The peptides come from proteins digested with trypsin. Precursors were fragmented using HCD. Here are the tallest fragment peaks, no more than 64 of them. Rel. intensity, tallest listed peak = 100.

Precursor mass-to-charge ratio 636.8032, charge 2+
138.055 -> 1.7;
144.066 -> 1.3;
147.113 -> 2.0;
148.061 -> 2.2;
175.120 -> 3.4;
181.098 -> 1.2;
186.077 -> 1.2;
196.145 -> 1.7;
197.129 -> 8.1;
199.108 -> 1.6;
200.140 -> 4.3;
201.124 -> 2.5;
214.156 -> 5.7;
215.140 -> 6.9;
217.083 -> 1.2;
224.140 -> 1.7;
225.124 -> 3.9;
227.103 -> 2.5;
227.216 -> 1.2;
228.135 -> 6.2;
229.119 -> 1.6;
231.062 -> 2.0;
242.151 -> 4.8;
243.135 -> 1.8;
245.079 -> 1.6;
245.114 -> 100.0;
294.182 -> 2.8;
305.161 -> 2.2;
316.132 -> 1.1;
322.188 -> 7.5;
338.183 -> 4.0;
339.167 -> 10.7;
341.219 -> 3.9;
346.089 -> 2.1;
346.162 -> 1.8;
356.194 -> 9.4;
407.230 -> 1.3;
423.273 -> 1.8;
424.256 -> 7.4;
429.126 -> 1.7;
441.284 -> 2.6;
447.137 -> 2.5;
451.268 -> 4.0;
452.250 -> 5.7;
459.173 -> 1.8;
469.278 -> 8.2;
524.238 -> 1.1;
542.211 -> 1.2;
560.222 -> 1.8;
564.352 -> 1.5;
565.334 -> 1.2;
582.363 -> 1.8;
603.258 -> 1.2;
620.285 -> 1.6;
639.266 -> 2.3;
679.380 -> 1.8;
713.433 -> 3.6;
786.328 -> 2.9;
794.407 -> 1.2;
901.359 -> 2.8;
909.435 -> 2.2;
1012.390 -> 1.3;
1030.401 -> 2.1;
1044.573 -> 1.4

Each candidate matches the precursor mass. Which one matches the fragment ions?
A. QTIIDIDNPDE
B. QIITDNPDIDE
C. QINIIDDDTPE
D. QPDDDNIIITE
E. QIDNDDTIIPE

Answer: C
b and y ions matched to peaks: 1 for A, 2 for B, 7 for C, 1 for D and 3 for E.

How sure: confident
Interpreted peaks: y1 148.061, y2 245.114, y3 346.162, b2 242.151, b3 356.194, b4 469.278, b5 582.363, y2-H2O 227.103, b2-H2O 224.140, b2-NH3 225.124, b3-H2O 338.183, b3-NH3 339.167, b4-H2O 451.268, b4-NH3 452.250, b5-H2O 564.352, b5-NH3 565.334, b6-H2O 679.380, b7-H2O 794.407, b8-H2O 909.435, a2 214.156, a4 441.284, TP-H2O internal 181.098, TP internal 199.108, IN-CO internal 200.140, ID-CO internal 201.124, DT internal 217.083, IN internal 228.135, ID internal 229.119, DD internal 231.062, INI internal 341.219, DDD internal 346.089, DDDT internal 447.137, IDDD internal 459.173